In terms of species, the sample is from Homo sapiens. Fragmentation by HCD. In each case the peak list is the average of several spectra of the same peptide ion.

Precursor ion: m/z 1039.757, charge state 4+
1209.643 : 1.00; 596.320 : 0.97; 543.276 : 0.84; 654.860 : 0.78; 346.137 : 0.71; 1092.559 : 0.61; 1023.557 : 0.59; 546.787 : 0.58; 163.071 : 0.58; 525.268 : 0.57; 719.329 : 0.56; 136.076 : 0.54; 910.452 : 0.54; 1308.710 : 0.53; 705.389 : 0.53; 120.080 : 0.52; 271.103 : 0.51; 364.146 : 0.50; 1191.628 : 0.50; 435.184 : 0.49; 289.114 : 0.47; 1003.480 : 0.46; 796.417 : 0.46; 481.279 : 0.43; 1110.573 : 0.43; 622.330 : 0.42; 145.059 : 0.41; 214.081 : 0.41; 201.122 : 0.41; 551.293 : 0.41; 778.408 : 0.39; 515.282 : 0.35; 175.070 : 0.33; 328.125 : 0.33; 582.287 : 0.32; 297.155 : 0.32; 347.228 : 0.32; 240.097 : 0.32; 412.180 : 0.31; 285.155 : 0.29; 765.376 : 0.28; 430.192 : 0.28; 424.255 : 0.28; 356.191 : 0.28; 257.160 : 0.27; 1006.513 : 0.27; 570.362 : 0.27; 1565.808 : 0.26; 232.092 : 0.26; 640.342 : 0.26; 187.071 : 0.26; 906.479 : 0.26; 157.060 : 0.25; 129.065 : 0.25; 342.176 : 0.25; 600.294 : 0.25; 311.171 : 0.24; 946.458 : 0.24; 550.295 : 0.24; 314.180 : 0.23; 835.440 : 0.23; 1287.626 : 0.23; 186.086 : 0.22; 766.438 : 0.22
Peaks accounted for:
163.071: y2 +SG
364.146: y5 +GGS
435.184: y6 +A
719.329: y10
946.458: y13 +GGL
1003.480: y14 +G
1287.626: y18
201.122: b2 +LS
543.276: b6
600.294: b7 +G
796.417: b9 +PV
910.452: b10 +N
1023.557: b11 +I
1110.573: b12 +S
1209.643: b13 +V
1308.710: b14 +V
145.059: y2-H2O
232.092: y3-H2O
289.114: y4-H2O
346.137: y5-H2O
525.268: b6-H2O
582.287: b7-H2O
778.408: b9-H2O
1006.513: b11-NH3
1092.559: b12-H2O
1191.628: b13-H2O
1565.808: b17-H2O
515.282: a6
129.065: AG internal
157.060: SS-H2O internal
175.070: SS internal
186.086: AGG internal
187.071: GE internal
285.155: GGGL internal
311.171: PVN internal
424.255: PVNI internal
136.076: Imm-Y
Interpretation: LSGEGVGPVNISVVTSSVSSGYGSGSGYGGGLGGGLGGGLGGGLAGGSSG (confidence 90%)
Mods: none
Molecular formula: C174H279N51O67
Calculated monoisotopic mass: 4154.9992 Da
Intensity explained: 61%
Protein: Keratin, type II cytoskeletal 5 (KRT5, P13647)
Protein positions: 481-530